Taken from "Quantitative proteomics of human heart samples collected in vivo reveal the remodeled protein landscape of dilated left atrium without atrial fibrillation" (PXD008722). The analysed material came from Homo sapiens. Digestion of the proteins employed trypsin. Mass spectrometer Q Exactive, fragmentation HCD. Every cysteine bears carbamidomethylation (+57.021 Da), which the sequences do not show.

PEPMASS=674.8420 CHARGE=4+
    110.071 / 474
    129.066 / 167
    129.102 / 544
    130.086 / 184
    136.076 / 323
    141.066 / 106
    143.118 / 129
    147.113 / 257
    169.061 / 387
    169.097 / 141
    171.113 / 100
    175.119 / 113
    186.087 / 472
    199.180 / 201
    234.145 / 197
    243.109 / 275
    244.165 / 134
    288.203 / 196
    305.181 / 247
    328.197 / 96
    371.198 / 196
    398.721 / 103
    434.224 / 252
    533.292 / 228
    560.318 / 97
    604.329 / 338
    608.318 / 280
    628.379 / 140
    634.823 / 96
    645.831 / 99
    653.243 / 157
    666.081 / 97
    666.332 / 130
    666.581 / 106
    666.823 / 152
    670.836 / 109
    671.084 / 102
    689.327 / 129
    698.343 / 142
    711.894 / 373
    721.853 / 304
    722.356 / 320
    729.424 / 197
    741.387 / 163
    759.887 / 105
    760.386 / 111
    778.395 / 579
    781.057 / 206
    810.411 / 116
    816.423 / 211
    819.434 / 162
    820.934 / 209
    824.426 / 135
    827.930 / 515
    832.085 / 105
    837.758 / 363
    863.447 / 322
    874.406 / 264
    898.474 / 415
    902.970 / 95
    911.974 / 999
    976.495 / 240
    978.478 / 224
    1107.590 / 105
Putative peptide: GQGIM[Oxidation]NKEPAVIGRPDFEHAVEASK
ID confidence: secure
Modifications: oxidation on M5; Theoretical neutral mass: 2695.3388 Da; Bonds covered: 16 of 24; Source protein: Nebulette (NEBL, O76041); Protein positions: 200-224; Species: Homo sapiens; Precursor neutral mass: 2695.339 Da
Peak identities:
y1 147.113
y2 234.145
y3 305.181
y4 434.224
y5 533.292
y6 604.329
y7 741.387
y7²⁺ 371.198
y13²⁺ 721.853
y14²⁺ 778.395
y15²⁺ 827.930
y16²⁺ 863.447
y17²⁺ 911.974
y17³⁺ 608.318
y18²⁺ 976.495
y21³⁺ 781.057
y23³⁺ 837.758
b2 186.087
b3 243.109
b8 874.406
b18²⁺ 978.478
b19³⁺ 698.343
y1-H2O 129.102
y1-NH3 130.086
y17-H2O²⁺ 902.970
b2-NH3 169.061
b8-CH4SO 810.411
internal-GI-CO 143.118
internal-PA 169.097
internal-GI 171.113
immonium H 110.071
y13²⁺+i 722.356